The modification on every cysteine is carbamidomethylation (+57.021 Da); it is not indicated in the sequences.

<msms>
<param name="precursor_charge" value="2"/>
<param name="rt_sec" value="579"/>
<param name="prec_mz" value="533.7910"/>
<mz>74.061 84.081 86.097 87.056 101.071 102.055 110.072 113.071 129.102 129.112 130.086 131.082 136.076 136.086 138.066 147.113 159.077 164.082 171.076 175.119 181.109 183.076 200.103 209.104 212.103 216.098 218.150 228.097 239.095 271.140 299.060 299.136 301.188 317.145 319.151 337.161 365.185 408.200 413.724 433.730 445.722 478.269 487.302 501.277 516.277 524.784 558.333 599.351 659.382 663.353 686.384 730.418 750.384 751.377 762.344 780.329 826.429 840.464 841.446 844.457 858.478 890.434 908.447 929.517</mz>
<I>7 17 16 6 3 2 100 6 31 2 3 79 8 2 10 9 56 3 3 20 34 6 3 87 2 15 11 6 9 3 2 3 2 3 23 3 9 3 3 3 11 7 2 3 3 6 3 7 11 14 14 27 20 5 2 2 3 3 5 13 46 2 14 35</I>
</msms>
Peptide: HAQATAALQR 99%
Mods: none
Molecular formula: C44H75N17O14
Calculated monoisotopic mass: 1065.5679 Da
Intensity explained: 51%
Taxon: Myxococcus xanthus
Residues whose order the peaks leave open: A7-Q9
Marked peaks:
| m/z | ion |
|---|---|
| 74.061 | imm(T) |
| 86.097 | imm(L/I) |
| 101.071 | imm(Q) |
| 110.072 | imm(H) |
| 175.119 | y1 |
| 181.109 | a2 |
| 200.103 | internal AQ |
| 209.104 | b2 |
| 271.140 | internal AQA |
| 319.151 | b3-H2O |
| 337.161 | b3 |
| 408.200 | b4 |
| 487.302 | y4 |
| 524.784 | parent-H2O^2+ |
| 558.333 | y5 |
| 659.382 | y6 |
| 730.418 | y7 |
| 840.464 | y8-H2O |
| 841.446 | y8-NH3 |
| 858.478 | y8 |
| 929.517 | y9 |
Probable second peptide in the scan: SAGTSGQLM(+15.99)AK (2+, m/z 533.76): y1 147.113, b2 159.077, b3 216.098, y2 218.150, b4 317.145, y3 365.185, y4 478.269, y6 663.353, y7 750.384, y9 908.447

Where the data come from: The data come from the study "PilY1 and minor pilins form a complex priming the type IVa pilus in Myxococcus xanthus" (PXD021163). Material from Myxococcus xanthus DK 1622 was analysed. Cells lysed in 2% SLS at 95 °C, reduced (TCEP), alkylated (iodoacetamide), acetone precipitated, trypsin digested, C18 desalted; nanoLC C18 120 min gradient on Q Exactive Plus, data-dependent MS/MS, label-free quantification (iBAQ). Sample details: strain: DK1622 derivative. Peptides were produced with trypsin as the protease.